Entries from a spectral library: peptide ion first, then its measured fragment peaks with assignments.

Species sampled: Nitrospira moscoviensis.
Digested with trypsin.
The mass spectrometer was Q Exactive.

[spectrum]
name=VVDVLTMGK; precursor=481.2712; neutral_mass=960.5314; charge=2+
       MZ     Abund       Ion
   70.065      2350
   72.081     10000 immonium V
   72.085       680
   75.258       543
   84.045       715
   84.081      1426 immonium K-NH3
   86.097      9214 immonium L/I
   86.560       498
   88.039       632 immonium D
   88.430       468
   92.913       583
   96.939      1117
  104.053       570 immonium M
  110.071      2620
  115.087       732
  120.080       924
  129.102      1747    y1-H2O
  136.075      1121
  143.117       618
  145.774       498
  147.113       693        y1
  153.589       533
  157.133       777
  164.811       525
  171.148      6294        a2
  172.192       480
  175.119      1033
  185.127       894
  187.107       809    y2-NH3
  199.143       678        b2
  204.134      1538        y2
  209.057       604
  215.102      1164   int(VD)
  215.138       551   int(LT)
  281.188       556
  283.175       923
  297.942       460
  334.723       811
  335.174      1061        y3
  376.501       509
  436.219      1189        y4
  441.779       617
  542.262       604
  549.295       721
  586.275       767
  643.311       564
  662.393       738
  763.392      1049        y7
Posterior probability: 99%

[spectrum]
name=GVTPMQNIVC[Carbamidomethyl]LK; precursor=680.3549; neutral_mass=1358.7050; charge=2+
       MZ     Abund       Ion
  101.071      1525 immonium Q
  102.055      1555
  104.053      1689 immonium M
  110.071      3796
  117.593      1455
  120.081      7637
  129.102     10000        a2
  130.065      2126
  130.086      1479    y1-NH3
  147.112      2961        y1
  155.079      1172
  157.097      5708        b2
  159.091      3469
  171.112      3591
  171.147      2466
  175.118      3325
  199.108      1804
  201.105      3472
  209.051      1921
  215.138      2996
  225.041      2161
  225.655      1511
  228.134      1870
  235.119      2292
  239.094      2296
  278.111      1388
  299.059      1676
  301.045      1703
  351.721      2477
  357.158      1605
  401.253      3193
  420.220      2274        y3
  450.793      2063
  455.816      1307
  474.999      1417
  510.291      2201
  519.290      2172        y4
  551.782      3083      y9^2
  558.813      6206
  599.382      3018
  600.398      1847
  699.884      1892
  702.436      2301
  736.436      2695
  746.411      2203        y6
  772.425      3279
  874.464      2866        y7
  900.564      1777
 1006.505      2223
 1162.640      2096
Posterior probability: 99%

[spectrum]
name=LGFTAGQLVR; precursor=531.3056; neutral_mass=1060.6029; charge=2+
       MZ     Abund       Ion
   84.081       653
   86.097      6143 immonium L/I
  110.071       296
  114.699       219
  117.581       273
  120.080     10000 immonium F
  129.102       358
  136.076       356
  143.117       257        a2
  147.112       283
  152.867       259
  153.583       276
  171.112       898        b2
  175.118      1532        y1
  176.106       459
  177.101       507 int(GF-CO)
  187.145       257
  200.801       269
  205.096       417   int(GF)
  209.041       253
  221.128       564 int(FT-CO)
  247.402       308
  249.122       721   int(FT)
  262.138       393
  274.185       406        y2
  288.133       435 int(GFT-H2O)
  306.143       485  int(GFT)
  359.166       355
  370.247       301    y3-NH3
  387.268       434        y3
  440.210       481
  572.349      2893        y5
  643.386      2834        y6
  744.436      2922        y7
  891.485       616
  948.523      1367        y9
  949.512       660
Posterior probability: 99%